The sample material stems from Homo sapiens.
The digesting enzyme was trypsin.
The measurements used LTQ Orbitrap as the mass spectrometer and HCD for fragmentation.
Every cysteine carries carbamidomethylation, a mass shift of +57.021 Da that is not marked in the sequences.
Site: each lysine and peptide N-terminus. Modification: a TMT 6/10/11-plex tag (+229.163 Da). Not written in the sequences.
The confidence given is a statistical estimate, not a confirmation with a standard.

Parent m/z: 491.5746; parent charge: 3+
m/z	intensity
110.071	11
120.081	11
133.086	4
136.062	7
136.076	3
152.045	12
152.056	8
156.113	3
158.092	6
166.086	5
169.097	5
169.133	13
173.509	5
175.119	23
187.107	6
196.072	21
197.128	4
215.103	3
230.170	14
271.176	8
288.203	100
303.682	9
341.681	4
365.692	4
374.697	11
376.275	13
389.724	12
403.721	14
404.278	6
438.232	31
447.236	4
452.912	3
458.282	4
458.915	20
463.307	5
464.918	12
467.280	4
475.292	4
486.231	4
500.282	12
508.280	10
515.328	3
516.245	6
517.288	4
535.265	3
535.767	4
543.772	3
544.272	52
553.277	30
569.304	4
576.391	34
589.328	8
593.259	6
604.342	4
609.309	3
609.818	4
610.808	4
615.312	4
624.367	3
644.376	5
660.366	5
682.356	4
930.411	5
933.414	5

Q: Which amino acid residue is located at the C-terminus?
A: R, arginine.

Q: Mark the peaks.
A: 175.119 (y1 +R), 288.203 (y2 +L), 500.282 (y4 +PD), 303.682 (b3++ +YGR), 403.721 (b5++ +AE), 593.259 (b8++ +S[+79.9663]PD), 158.092 (y1-NH3), 271.176 (y2-NH3), 569.304 (y5-H3PO4), 589.328 (b3-NH3), 660.366 (b4-NH3), 438.232 (b6-H3PO4++), 544.272 (b8-H3PO4++), 458.915 (p-H3PO4+++), 136.076 (Y immonium), 230.170 (tag ion)

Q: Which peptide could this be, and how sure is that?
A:
1. YGRAES[+79.9663]PDLR, probability 99%